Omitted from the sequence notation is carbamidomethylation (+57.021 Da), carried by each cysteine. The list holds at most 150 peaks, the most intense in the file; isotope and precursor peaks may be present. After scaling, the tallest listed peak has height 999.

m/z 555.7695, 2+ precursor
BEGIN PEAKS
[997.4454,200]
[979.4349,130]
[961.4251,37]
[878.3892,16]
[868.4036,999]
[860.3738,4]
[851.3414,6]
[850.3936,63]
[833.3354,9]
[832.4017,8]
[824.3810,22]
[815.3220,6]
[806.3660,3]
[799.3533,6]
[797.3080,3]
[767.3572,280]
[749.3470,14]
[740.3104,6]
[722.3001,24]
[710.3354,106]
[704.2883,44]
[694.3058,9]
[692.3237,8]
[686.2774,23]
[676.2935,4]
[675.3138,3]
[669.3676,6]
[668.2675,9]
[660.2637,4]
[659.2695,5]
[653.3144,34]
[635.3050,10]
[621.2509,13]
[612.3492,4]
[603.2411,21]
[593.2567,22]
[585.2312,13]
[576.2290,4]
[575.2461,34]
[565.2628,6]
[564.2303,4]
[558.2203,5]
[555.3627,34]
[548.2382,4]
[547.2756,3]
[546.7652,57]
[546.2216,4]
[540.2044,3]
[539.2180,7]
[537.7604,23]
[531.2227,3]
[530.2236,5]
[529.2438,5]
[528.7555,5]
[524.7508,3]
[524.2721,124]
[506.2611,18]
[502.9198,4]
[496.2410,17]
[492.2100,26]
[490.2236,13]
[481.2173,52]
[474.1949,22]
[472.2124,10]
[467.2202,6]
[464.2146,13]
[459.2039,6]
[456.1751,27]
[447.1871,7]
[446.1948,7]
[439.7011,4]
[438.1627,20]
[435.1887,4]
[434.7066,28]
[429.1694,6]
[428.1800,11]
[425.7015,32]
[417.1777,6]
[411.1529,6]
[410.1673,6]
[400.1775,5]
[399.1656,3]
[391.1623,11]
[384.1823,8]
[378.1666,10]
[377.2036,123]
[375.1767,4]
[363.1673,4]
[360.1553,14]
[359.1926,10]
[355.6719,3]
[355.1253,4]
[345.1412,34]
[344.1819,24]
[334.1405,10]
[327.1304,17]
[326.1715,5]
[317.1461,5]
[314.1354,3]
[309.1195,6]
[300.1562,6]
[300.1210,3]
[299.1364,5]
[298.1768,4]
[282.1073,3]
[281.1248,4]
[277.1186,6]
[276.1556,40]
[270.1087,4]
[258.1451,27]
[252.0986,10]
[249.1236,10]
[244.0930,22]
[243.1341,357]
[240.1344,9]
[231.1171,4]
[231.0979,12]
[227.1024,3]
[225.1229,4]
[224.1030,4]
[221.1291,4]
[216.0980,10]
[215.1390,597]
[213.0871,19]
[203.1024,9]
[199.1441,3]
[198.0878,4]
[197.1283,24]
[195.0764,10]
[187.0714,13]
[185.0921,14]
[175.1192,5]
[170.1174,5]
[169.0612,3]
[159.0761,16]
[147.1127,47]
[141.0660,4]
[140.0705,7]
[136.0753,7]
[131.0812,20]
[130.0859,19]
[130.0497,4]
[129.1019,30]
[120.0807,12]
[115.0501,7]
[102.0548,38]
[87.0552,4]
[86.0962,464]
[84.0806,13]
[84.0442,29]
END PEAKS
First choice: IETGGEFTEK
Confidence: very high, 99%
Alternative assignments: -
Chemical formula: C48H75N11O19
Theoretical neutral mass: 1109.5241 Da
Matched intensity: 82%
Backbone bonds with an ion: 9 of 9
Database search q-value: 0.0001
Order not shown by the fragments: none
Ion assignments: 147.1127: y(1) | 276.1556: y(2) | 377.2036: y(3) | 524.2721: y(4) | 653.3144: y(5) | 710.3354: y(6) | 355.6719: y(6)++ | 767.3572: y(7) | 384.1823: y(7)++ | 868.4036: y(8) | 434.7066: y(8)++ | 997.4454: y(9) | 243.1341: b(2) | 344.1819: b(3) | 129.1019: y(1)-H2O | 130.0859: y(1)-NH3 | 258.1451: y(2)-H2O | 359.1926: y(3)-H2O | 506.2611: y(4)-H2O | 635.3050: y(5)-H2O | 692.3237: y(6)-H2O | 749.3470: y(7)-H2O | 375.1767: y(7)-H2O++ | 850.3936: y(8)-H2O | 425.7015: y(8)-H2O++ | 979.4349: y(9)-H2O | 490.2236: y(9)-H2O++ | 225.1229: b(2)-H2O | 326.1715: b(3)-H2O | 215.1390: a(2) | 546.7652: prec-H2O++ | 87.0552: int GG-CO | 115.0501: int GG | 131.0812: int TG-CO | 141.0660: int TG-H2O | 159.0761: int TG | 169.0612: int GE-H2O | 187.0714: int GE | 198.0878: int TGG-H2O | 203.1024: int ET-CO | 213.0871: int ET-H2O | 216.0980: int TGG | 221.1291: int FT-CO | 231.0979: int ET | 244.0930: int GGE | 249.1236: int FT | 277.1186: int EF | 334.1405: int GEF | 345.1412: int ETGG | 360.1553: int EFT-H2O | 378.1666: int EFT | 391.1623: int GGEF | 435.1887: int GEFT | 84.0442: imm(E-H2O) | 84.0806: imm(K-NH3) | 86.0962: imm(L/I) | 102.0548: imm(E) | 120.0807: imm(F)

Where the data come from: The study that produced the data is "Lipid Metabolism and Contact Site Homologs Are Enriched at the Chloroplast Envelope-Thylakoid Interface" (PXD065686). This one is from Lathyrus oleraceus. Conditions of this sample: material: chloroplast membrane fraction; extract: sucrose gradient membrane fraction, in-gel tryptic digest. Enzymatic digestion was performed using trypsin. The spectra were recorded on Orbitrap Eclipse.